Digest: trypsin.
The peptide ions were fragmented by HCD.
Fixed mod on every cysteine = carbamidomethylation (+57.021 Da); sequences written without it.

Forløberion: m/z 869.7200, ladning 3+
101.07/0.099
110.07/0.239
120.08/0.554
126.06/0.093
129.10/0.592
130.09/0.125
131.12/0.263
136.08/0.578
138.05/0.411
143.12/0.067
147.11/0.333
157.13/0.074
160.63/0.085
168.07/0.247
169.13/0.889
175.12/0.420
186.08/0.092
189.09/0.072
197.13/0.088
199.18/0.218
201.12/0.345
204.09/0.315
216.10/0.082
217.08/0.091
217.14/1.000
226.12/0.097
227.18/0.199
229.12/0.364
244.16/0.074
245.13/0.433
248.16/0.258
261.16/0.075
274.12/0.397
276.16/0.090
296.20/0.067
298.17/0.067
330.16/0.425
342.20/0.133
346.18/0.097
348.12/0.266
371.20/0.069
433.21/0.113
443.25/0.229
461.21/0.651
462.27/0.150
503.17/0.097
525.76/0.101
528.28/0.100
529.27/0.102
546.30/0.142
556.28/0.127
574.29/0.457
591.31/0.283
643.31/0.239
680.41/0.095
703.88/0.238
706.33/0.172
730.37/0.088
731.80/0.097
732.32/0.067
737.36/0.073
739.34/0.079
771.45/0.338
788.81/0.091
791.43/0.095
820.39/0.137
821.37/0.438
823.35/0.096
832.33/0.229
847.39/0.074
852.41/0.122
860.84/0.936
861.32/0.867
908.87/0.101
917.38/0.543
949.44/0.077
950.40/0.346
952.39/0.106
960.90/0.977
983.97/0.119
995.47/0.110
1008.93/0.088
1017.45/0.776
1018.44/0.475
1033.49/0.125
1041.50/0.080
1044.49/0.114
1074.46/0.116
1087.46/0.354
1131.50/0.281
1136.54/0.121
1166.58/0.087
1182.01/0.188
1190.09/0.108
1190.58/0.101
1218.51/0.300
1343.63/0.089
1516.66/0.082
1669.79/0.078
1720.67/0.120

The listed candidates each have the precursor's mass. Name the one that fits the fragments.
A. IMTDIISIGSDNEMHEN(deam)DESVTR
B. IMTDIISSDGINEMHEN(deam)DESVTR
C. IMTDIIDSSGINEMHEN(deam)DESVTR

The answer is IMTDIISIGSDNEMHEN(deam)DESVTR, option A. Matched b and y ions stand at 23 for A, 20 for B and 19 for C.

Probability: 99%
Assignments:
110.07	H immonium
175.12	y1
189.09	int(TD-CO)
199.18	int(II-CO)
201.12	int(IS)
217.08	int(TD)
217.14	a2
227.18	int(II)
229.12	int(DI)
245.13	b2
276.16	y2
330.16	int(TDI)
342.20	int(DII)
346.18	b3
348.12	int(MTD)
433.21	a4
443.25	int(TDII)
461.21	b4
462.27	y4
546.30	a5
556.28	b5-H2O
574.29	b5
591.31	y5
706.33	y6
788.81	y13^2
821.37	y7
832.33	y14^2
860.84	y15^2
908.87	y16-NH3^2
917.38	y16^2
950.40	y8
952.39	y17-NH3^2
960.90	y17^2
1008.93	b18^2
1017.45	y18^2
1087.46	y9
1131.50	y20^2
1182.01	y21^2
1218.51	y10
1720.67	y15